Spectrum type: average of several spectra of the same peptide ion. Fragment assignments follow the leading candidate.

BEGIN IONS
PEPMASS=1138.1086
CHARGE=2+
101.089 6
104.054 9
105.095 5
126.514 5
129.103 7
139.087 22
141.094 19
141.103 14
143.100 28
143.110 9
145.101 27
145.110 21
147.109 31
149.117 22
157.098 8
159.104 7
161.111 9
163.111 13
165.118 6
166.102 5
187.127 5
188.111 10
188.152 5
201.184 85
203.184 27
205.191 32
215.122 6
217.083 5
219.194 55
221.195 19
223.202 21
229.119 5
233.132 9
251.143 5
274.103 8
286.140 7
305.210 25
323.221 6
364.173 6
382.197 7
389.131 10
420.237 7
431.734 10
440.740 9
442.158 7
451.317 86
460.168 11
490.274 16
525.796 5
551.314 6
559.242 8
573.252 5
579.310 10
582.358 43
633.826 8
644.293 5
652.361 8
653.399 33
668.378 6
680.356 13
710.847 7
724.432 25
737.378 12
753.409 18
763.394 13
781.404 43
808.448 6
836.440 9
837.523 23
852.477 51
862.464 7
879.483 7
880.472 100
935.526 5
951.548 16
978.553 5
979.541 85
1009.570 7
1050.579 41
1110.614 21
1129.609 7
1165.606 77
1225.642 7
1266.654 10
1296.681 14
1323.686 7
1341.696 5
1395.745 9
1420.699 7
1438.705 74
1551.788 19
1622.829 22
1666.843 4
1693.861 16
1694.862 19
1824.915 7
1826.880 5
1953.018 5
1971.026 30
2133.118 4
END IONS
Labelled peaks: [(451.32, "y1 +K(itraq8)"), (582.36, "y2 +M"), (653.40, "y3 +A"), (724.43, "y4 +A"), (837.52, "y5 +I"), (1009.57, "y7 +GD"), (1110.61, "y8 +T"), (1225.64, "y9 +D"), (1296.68, "y10 +A"), (1395.75, "y11 +V"), (579.31, "b2 +(itraq8)-Q(pyro)Y"), (680.36, "b3 +T"), (781.40, "b4 +T"), (880.47, "b5 +V"), (979.54, "b6 +V"), (1050.58, "b7 +A"), (1165.61, "b8 +D"), (1266.65, "b9 +T"), (1323.69, "b10 +G"), (1438.71, "b11 +D"), (1551.79, "b12 +I"), (1622.83, "b13 +A"), (1693.86, "b14 +A"), (1824.92, "b15 +M"), (935.53, "y6-NH3"), (763.39, "b4-H2O"), (862.46, "b5-H2O"), (1420.70, "b11-H2O"), (551.31, "a2"), (652.36, "a3"), (753.41, "a4"), (852.48, "a5"), (951.55, "a6"), (217.08, "int. DT"), (229.12, "int. DI"), (274.10, "int. DTG"), (286.14, "int. VAD"), (389.13, "int. DTGD"), (104.05, "M immonium"), (305.21, "intact tag"), (1694.86, "b14+i")]
Possible peptides: {"(itraq8)-Q(pyro)YTTVVADTGDIAAMK(itraq8)": "99%"}
Chemical formula: C86[13C]14H163N23[15N]2O32S | Monoisotopic mass: 2274.2027 Da | Cleavages seen: 14 of 15 | Source protein: Transaldolase B (talB, P0A870) | Location: 10-25 | Taxon: Escherichia coli

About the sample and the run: Sample from Escherichia coli. Fragmentation | HCD.